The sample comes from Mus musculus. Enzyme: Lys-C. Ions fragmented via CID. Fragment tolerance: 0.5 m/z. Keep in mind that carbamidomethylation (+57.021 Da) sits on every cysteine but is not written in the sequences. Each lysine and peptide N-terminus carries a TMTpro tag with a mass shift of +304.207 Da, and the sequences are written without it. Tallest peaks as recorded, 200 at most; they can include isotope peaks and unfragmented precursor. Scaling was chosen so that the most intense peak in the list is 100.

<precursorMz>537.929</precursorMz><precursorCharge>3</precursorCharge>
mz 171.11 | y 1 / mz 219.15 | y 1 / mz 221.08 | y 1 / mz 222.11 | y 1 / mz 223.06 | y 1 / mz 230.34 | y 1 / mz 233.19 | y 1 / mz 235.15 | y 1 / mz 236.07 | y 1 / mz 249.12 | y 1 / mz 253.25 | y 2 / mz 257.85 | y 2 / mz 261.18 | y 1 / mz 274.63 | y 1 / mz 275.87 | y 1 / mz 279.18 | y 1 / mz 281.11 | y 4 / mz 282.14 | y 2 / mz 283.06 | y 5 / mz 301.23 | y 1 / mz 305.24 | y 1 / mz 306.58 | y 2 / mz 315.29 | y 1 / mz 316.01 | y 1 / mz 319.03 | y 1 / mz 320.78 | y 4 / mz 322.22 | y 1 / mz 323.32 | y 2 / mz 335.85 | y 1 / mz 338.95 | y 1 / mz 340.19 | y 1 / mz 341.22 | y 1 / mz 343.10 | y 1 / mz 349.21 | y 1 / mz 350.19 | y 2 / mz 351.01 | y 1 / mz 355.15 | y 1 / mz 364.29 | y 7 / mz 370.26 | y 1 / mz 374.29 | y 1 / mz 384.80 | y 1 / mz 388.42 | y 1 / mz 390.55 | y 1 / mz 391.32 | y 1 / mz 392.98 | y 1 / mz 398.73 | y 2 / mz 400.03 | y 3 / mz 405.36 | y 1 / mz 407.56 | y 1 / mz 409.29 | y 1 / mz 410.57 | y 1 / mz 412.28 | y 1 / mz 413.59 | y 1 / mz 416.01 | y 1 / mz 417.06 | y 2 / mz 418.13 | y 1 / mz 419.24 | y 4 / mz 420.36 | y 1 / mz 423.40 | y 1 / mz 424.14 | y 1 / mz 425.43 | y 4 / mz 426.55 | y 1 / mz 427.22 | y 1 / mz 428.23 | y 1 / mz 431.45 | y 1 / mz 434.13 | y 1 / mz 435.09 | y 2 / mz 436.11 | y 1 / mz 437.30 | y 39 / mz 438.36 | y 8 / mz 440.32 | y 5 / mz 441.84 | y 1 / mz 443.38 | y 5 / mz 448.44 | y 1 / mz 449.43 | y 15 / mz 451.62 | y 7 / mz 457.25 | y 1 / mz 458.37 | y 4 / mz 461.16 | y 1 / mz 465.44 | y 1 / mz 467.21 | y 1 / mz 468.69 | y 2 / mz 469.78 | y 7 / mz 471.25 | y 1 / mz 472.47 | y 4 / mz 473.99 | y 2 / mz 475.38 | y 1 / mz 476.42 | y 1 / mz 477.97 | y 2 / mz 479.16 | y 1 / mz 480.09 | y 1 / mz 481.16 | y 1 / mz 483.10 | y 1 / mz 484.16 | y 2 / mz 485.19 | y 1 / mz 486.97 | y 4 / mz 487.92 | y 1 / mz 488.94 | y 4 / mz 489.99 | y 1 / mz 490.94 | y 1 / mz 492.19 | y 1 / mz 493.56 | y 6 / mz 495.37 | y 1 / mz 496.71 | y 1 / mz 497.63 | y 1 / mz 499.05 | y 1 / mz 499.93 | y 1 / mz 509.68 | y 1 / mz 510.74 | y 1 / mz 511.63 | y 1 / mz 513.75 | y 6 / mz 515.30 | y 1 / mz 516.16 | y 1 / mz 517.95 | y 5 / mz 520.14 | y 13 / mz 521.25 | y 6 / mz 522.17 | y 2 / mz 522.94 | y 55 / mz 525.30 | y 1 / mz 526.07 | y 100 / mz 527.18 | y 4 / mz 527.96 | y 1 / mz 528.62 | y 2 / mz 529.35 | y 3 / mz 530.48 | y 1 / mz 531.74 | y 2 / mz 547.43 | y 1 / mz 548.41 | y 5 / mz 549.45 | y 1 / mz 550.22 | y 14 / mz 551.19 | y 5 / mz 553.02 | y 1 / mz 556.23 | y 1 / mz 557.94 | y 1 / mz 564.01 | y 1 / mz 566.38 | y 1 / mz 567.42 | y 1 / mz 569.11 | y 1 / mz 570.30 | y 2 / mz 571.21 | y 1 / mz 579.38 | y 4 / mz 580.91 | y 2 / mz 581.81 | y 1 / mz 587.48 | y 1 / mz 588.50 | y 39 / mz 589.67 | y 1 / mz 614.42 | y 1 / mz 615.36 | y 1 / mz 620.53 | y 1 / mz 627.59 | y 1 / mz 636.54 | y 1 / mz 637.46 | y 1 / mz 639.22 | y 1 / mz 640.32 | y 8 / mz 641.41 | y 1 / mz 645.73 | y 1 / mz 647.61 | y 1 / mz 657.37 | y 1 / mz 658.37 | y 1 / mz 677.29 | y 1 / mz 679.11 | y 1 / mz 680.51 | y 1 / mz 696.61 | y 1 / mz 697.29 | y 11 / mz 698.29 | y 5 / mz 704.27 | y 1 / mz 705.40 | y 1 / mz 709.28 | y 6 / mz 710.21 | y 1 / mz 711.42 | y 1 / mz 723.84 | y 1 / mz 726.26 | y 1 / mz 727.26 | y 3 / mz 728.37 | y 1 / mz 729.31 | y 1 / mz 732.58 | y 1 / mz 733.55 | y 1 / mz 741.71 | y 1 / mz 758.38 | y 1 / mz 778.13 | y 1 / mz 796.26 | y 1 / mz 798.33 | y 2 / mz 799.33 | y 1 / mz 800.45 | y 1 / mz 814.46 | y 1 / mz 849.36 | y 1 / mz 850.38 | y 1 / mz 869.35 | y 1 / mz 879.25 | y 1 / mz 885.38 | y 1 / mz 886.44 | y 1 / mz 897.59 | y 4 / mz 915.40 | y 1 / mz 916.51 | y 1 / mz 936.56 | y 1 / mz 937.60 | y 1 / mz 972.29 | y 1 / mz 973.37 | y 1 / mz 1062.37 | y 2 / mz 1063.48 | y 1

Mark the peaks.
419.24 -> y(4)-H2O; 420.36 -> y(4)-H2O 13C; 437.30 -> y(4); 438.36 -> y(4) 13C; 443.38 -> y(8)++; 449.43 -> b(6)-H2O++; 458.37 -> b(6)++; 486.97 -> y(9)++; 531.74 -> b(7)++; 550.22 -> y(5); 588.50 -> b(8)++; 640.32 -> b(3); 641.41 -> b(3) 13C; 697.29 -> y(6); 698.29 -> y(6) 13C; 709.28 -> b(4)-H2O; 710.21 -> b(4)-H2O 13C; 727.26 -> b(4); 728.37 -> b(4) 13C; 1062.37 -> b(7); 1063.48 -> b(7) 13C

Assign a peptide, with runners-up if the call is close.
- S(+79.97)PASSTFLPSPH: almost certain, 99%